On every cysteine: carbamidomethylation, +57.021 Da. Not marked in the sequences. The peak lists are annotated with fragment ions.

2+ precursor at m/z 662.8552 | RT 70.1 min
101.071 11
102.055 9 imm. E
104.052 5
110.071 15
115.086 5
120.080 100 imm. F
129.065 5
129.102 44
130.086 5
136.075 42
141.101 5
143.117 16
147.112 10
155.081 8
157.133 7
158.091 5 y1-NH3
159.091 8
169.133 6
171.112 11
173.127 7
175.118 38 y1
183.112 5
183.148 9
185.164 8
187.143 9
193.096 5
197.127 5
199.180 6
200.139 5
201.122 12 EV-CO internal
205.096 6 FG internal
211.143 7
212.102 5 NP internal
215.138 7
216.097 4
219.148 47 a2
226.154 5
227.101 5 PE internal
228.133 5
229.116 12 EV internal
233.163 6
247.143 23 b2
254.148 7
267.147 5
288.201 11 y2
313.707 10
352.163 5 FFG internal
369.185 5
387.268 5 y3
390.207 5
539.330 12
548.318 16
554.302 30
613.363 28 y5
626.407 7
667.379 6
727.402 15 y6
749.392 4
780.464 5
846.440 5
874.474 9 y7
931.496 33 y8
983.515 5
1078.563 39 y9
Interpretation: VFFGFNPEVIR
Match confidence: very strong, 99%
Lower-ranked matches: none found
Mods: none
Chemical formula: C65H93N15O15
Theoretical neutral mass: 1323.6976 Da
Precursor mass error: -1.3 ppm
Bonds covered: 8 of 10
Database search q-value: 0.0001
Organism: Moorella thermoacetica
Observed mass: 1323.696 Da

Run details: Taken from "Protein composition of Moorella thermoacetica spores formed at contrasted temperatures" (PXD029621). Taxon: Moorella thermoacetica ATCC 39073. Sample conditions: strain: ATCC 39073; material: spores; treatment: sporulation at 55 °C; medium: meat liver agar; extract: total spore protein extract. Protein cleavage by trypsin. Mass spectrometer: Exactive Plus. Fragmentation method: HCD.